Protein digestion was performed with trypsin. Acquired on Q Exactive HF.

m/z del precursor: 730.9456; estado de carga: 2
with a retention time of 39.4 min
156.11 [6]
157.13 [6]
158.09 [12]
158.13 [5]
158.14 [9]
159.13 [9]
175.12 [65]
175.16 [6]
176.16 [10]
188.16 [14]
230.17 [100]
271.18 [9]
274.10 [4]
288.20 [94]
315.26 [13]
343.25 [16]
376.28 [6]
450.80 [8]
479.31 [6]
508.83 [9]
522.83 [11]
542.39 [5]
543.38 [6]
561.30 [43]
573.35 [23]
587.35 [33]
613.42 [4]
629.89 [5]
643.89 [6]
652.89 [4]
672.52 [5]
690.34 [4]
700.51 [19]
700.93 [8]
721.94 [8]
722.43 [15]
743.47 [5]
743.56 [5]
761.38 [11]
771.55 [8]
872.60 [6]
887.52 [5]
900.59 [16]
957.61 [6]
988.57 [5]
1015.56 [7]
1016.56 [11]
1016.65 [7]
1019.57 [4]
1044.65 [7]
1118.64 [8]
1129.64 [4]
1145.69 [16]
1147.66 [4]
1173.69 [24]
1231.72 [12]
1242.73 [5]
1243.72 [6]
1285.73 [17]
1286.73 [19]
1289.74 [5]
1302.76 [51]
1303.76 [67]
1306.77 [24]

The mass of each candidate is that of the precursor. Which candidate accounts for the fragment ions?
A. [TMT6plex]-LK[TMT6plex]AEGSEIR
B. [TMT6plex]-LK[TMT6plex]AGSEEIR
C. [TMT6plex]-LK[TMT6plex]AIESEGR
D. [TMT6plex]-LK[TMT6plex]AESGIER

A, [TMT6plex]-LK[TMT6plex]AEGSEIR. Matched b and y ions per candidate: 18 for A, 13 for B, 8 for C and 13 for D.

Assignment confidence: 99%
Identified fragments: 158.09 [y1-NH3] | 175.12 [y1] | 230.17 [intact tag] | 271.18 [y2-NH3] | 274.10 [internal EGS] | 288.20 [y2] | 315.26 [a1] | 343.25 [b1] | 450.80 [b4 2+] | 479.31 [b5 2+] | 522.83 [b6 2+] | 561.30 [y5] | 587.35 [b7 2+] | 643.89 [b8 2+] | 672.52 [a2] | 690.34 [y6] | 700.51 [b2] | 721.94 [parent-H2O 2+] | 722.43 [parent-NH3 2+] | 743.56 [a3] | 761.38 [y7] | 771.55 [b3] | 872.60 [a4] | 900.59 [b4] | 957.61 [b5] | 1016.65 [a6] | 1044.65 [b6] | 1118.64 [y8] | 1145.69 [a7] | 1173.69 [b7]